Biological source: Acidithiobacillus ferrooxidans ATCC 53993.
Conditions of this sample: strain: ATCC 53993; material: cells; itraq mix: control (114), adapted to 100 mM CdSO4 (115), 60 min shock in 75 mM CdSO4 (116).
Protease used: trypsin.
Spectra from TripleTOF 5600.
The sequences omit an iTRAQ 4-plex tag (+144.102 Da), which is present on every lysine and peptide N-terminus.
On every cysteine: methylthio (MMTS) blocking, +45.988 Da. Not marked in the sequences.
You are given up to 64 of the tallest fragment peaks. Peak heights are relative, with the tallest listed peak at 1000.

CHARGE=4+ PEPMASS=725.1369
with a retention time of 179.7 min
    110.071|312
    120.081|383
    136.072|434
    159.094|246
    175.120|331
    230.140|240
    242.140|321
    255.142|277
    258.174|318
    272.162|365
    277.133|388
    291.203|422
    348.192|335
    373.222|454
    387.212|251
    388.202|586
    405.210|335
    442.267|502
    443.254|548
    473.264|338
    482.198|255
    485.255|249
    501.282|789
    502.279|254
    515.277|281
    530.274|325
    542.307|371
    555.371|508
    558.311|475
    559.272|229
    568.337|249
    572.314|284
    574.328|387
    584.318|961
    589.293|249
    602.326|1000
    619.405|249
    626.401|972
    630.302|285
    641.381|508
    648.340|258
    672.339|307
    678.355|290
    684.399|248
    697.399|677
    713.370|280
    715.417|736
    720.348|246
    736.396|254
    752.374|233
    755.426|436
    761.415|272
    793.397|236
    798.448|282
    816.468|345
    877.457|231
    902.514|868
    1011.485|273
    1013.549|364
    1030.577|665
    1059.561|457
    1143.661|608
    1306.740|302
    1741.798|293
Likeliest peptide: IDQTLTQDATGTMAYLQFEALGLPR
Probability: 99%
Modified residues: only the fixed ones | Theoretical neutral mass: 2896.4762 Da | Error: +14.6 ppm | Backbone bonds with an ion: 13 of 24 | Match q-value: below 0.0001 | Precursor neutral mass: 2896.518 Da | Order not fixed by the main ion series: I1-D2, Q7-D8, A9-A14, F18-E19, L21-P24
Peak annotations: b4 602.33, y6 626.40, b4-18 584.32, y8 902.51, b3 501.28, b5 715.42, b5-18 697.40, y9 1030.58, y10 1143.66, y8-17^2 443.25, y5 555.37, b8 1059.56, b2 373.22, immonium F 120.08, y9-17 1013.55, b6 816.47, int AYL 348.19, y1 175.12, y11 1306.74, b6-18 798.45, y2-17 255.14